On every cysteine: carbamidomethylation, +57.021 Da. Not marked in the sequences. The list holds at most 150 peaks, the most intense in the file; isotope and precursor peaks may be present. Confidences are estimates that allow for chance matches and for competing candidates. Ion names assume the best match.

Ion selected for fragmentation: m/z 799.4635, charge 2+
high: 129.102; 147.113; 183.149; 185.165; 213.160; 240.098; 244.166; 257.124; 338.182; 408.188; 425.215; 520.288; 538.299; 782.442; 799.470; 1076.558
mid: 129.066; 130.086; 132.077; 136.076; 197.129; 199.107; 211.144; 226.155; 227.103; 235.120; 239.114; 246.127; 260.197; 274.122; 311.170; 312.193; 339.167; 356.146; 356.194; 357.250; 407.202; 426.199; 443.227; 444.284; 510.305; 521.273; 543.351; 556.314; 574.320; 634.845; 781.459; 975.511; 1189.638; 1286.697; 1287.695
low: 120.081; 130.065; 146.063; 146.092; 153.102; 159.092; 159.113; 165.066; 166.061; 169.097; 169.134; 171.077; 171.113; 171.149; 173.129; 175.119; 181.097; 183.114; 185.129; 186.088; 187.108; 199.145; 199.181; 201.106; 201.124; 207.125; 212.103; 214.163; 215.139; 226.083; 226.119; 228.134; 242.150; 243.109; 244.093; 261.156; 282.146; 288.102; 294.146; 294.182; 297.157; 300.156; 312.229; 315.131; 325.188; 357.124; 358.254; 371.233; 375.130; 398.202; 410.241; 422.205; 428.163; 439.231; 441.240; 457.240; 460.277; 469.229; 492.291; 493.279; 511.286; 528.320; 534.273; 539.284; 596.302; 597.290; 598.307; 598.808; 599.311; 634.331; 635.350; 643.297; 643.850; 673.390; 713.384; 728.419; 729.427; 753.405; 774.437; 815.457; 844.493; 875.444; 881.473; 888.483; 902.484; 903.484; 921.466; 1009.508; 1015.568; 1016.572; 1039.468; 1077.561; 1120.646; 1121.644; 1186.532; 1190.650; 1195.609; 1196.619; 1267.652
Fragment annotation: 147.11 y1 +K, 260.20 y2 +L, 460.28 y4 +AE, 574.32 y5 +N, 673.39 y6 +V, 774.44 y7 +T, 888.48 y8 +N, 975.51 y9 +S, 1076.56 y10 +T, 1189.64 y11 +L, 1286.70 y12 +P, 643.85 y12++, 213.16 b2 +IV, 312.23 b3 +V, 129.10 y1-H2O, 130.09 y1-NH3, 371.23 y3-H2O, 556.31 y5-H2O, 634.85 y12-H2O++, 1120.65 b11-H2O, 185.17 a2, 294.18 int PLT-H2O, 312.19 int PLT, 315.13 int NAE, 214.16 b2 isotope, 635.35 y12-H2O++ isotope, 1077.56 y10 isotope, 1121.64 b11-H2O isotope, 1190.65 y11 isotope, 1287.70 y12 isotope
Top candidate: IVVPLTSNTVNAELK
Reliability: very high
Chemical formula: C71H124N18O23
Mass error: +2.4 ppm
Backbone bonds with an ion: 12 of 14
Protein: mRNA interferase (TDE_2564, Q73K01)
Likely interfering peptide: KRPELEQAGADAIISSPEEILK/3 at m/z 798.77, with 728.42 y6, 815.46 y7, 902.48 y8, 1015.57 y9, 1195.61 b11

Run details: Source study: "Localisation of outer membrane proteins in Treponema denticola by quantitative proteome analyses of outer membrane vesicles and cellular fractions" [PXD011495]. The sample derives from Treponema denticola ATCC 35405. Sample conditions: strain: ATCC 35405. Cleavage enzyme: trypsin. These spectra were measured on Q Exactive.